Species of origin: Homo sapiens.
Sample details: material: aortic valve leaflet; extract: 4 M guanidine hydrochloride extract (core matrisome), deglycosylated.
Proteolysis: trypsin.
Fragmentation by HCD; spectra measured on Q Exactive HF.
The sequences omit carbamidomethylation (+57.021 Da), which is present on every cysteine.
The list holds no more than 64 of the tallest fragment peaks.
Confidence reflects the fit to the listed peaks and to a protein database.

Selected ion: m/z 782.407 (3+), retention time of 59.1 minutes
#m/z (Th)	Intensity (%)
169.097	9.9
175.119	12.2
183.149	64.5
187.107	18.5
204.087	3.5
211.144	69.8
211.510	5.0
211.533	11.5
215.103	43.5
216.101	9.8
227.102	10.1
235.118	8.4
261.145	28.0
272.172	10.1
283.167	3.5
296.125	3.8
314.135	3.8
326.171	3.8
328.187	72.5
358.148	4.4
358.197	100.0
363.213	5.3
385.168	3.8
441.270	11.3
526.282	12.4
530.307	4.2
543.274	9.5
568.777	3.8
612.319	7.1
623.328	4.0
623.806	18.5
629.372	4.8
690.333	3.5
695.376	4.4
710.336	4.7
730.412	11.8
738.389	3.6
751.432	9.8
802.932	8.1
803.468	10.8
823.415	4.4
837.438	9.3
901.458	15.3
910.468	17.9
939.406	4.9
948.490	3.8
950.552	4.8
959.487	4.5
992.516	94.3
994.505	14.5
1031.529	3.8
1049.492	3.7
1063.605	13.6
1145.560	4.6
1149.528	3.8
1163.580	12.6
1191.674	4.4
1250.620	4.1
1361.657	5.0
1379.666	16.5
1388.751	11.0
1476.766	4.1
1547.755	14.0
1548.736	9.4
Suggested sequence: DVLLPHKPYPEVSQSEPAPLE, 99%
Modifications: none
Chemical formula: C107H165N25O34
Calculated monoisotopic mass: 2344.1951 Da
Matched intensity: 62%
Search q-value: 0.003
Protein match: Target of Nesh-SH3 (ABI3BP, Q7Z7G0)
Observed mass: 2344.199 Da
Residues whose order the peaks leave open: D1-V2, P5-K7, P8-Y9, P10-V12, Q14-E16, P17-A18, L20-E21
Annotation:
169.097	internal-PA
183.149	internal-LP-CO
187.107	a2+
211.144	internal-LP
215.103	b2+
227.102	internal-PE
235.118	internal-PH
261.145	y2+
296.125	internal-SEP-H2O
314.135	internal-SEP
326.171	internal-PEV
328.187	b3+
358.197	y3+
363.213	internal-PHK
385.168	internal-SEPA
441.270	b4+
526.282	y5+
623.328	internal-PHKPY
738.389	b13++
803.468	b7+
837.438	b15-NH3++
901.458	b16-H2O++
910.468	b16++
994.505	b18++
1063.605	b9+
1388.751	b12+